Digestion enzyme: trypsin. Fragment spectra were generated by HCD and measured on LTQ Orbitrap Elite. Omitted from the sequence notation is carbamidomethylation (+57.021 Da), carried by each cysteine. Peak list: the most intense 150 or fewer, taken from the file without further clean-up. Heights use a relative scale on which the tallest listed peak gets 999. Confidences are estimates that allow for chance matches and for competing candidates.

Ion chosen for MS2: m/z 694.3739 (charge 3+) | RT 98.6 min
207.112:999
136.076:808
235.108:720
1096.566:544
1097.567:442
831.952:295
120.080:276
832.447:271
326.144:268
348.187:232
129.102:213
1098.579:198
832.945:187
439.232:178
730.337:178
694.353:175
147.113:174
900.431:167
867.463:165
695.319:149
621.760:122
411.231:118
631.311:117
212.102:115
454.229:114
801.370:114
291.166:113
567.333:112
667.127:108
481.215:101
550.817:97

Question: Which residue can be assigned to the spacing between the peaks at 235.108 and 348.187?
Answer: That is a gap of 113.079, so it matches leucine or isoleucine (L/I) (residue mass 113.084).

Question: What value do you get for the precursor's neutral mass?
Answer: 2080.100 Da; that is (m/z − 1.00728) times 3.

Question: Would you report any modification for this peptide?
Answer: Negative.

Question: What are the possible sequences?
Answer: AYLAPNNLKPVVAEFYGSK 99%

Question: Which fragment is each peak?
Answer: 120.080 immonium F, 129.102 y1-H2O, 136.076 immonium Y, 147.113 y1, 207.112 a2, 212.102 internal-PN, 235.108 b2, 291.166 y3, 326.144 internal-PNN, 348.187 b3, 439.232 internal-PNNL, 454.229 y4, 730.337 y6, 801.370 y7, 831.952 y15(2+), 832.447 y15(2+)+i, 832.945 y15(2+)+2i, 867.463 y16(2+), 1096.566 y10, 1097.567 y10+i, 1098.579 y10+2i